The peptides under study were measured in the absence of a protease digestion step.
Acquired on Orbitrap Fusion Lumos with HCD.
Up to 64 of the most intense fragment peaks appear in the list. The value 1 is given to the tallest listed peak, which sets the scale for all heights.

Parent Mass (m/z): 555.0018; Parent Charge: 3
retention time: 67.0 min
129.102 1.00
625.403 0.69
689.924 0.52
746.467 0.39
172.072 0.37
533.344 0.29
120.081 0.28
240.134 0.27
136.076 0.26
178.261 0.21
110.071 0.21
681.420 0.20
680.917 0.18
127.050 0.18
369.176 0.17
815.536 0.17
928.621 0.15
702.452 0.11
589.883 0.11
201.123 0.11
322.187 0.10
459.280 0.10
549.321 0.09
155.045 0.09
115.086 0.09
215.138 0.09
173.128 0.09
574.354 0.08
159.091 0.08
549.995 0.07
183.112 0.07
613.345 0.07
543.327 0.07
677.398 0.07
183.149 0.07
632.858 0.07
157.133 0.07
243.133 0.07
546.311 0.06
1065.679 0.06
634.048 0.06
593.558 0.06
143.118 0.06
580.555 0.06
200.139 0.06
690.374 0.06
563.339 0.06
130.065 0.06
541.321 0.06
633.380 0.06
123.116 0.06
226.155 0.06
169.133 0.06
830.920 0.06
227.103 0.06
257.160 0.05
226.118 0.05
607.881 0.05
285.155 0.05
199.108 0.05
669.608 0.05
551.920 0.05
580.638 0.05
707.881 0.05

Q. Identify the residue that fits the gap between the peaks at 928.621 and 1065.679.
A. Observed 137.058, residue mass 137.059, matched to histidine (H).

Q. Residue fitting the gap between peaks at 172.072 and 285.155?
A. The separation is 113.083, consistent with leucine or isoleucine (L/I) at residue mass 113.084.

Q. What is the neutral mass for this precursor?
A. Taking the proton mass 1.00728 off the m/z and then multiplying by 3 gives 1661.984 Da.

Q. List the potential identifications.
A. GNLEAIHIIKKLGGSL
Confidence: high, 99%
Not ruled out: none close

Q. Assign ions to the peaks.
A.
574.354	y6
702.452	y7
815.536	y8
928.621	y9
1065.679	y10
533.344	y10++
589.883	y11++
625.403	y12++
689.924	y13++
746.467	y14++
172.072	b2
285.155	b3
201.123	y2-H2O
680.917	y13-H2O++
155.045	b2-NH3
257.160	a3
549.321	p-NH3+++
215.138	LE-CO internal
243.133	LE internal
322.187	AIH internal
110.071	Imm-H
681.420	y13-H2O++ M+1

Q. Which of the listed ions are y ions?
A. y6, y7, y8, y9, y10, y11, y12, y13 and y14.